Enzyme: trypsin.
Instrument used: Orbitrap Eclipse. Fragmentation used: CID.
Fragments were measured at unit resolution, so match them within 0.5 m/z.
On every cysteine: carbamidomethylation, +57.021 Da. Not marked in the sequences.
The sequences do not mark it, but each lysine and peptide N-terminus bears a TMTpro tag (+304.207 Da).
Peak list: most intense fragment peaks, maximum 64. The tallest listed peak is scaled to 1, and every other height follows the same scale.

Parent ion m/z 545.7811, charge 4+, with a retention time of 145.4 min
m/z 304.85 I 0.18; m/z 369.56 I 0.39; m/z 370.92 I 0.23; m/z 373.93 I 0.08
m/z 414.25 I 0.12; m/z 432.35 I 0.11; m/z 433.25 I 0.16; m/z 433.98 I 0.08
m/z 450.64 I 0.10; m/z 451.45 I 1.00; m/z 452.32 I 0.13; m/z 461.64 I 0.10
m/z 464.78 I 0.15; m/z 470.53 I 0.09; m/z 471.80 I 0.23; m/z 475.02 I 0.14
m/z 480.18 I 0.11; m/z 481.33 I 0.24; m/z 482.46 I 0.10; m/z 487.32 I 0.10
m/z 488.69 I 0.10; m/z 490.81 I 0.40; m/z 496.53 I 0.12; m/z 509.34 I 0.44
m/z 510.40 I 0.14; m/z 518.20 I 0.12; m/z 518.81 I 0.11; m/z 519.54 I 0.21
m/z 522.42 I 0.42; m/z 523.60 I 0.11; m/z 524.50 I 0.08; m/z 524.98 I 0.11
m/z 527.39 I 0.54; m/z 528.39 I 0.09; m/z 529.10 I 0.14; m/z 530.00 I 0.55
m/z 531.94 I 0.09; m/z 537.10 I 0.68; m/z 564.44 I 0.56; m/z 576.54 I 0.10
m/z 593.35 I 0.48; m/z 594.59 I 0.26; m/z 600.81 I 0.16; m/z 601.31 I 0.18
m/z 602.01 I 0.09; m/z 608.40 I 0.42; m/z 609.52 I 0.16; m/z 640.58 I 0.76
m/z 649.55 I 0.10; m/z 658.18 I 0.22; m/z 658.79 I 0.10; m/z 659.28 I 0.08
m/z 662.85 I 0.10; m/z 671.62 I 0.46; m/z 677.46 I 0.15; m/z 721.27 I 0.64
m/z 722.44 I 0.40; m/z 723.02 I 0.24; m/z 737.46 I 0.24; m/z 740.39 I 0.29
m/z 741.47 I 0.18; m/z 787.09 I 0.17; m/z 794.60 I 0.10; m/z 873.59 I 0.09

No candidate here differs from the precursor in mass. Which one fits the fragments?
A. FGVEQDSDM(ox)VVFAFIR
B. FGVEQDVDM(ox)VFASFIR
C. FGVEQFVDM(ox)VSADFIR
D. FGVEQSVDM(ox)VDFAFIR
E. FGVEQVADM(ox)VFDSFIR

Option: B; peptide: FGVEQDVDM(ox)VFASFIR. How many b and y ions match? 8 for A, 12 for B, 7 for C, 8 for D and 8 for E.

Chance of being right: 99%
Peak labels:
522.42: y4
593.35: y5
740.39: y6
600.81: y10^2+
787.09: y13^2+
509.34: b2
608.40: b3
737.46: b4
671.62: b9^2+
721.27: b10^2+
794.60: b11^2+
873.59: b13^2+
481.33: a2
510.40: b2 isotope
523.60: y4 isotope
609.52: b3 isotope